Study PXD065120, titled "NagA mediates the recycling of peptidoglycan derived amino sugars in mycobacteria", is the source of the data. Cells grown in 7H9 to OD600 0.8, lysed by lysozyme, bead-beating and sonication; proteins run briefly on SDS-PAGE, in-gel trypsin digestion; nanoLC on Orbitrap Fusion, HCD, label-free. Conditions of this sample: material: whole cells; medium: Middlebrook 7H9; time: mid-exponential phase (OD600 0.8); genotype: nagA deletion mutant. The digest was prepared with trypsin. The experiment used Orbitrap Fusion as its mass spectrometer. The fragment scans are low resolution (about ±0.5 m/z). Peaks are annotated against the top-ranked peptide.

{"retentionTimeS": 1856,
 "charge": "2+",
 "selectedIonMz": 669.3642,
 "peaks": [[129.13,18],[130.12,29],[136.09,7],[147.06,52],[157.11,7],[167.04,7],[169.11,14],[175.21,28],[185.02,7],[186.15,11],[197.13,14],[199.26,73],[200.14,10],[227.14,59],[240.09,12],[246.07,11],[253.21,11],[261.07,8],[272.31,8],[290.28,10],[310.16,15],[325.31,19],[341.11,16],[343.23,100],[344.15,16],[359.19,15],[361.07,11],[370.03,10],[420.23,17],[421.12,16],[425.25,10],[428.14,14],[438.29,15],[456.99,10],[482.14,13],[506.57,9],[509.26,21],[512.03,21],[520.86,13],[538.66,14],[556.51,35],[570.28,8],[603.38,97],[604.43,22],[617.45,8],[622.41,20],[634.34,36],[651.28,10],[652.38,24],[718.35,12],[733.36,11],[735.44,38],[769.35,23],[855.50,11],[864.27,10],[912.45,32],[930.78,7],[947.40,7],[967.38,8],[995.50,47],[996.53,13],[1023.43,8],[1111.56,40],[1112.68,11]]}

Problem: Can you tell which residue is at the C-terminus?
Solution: The residue is lysine (K).

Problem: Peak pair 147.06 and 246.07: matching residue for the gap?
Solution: That is a gap of 99.01, so it matches valine (V) (residue mass 99.07).

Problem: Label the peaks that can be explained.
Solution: 147.06 is y(1); 246.07 is y(2); 343.23 is y(3); 603.38 is y(5); 718.35 is y(6); 855.50 is y(7); 428.14 is y(7)^2; 912.45 is y(8); 456.99 is y(8)^2; 520.86 is y(9)^2; 1111.56 is y(10); 556.51 is y(10)^2; 227.14 is b(2); 735.44 is b(7); 995.50 is b(9); 129.13 is y(1)-H2O; 130.12 is y(1)-NH3; 325.31 is y(3)-H2O; 1023.43 is y(9)-NH3; 199.26 is a(2); 136.09 is imm Y; 604.43 is y(5) 13C; 996.53 is b(9) 13C; 1112.68 is y(10) 13C

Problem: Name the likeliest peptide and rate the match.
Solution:
- LLAQGHDPYPVK - 0.99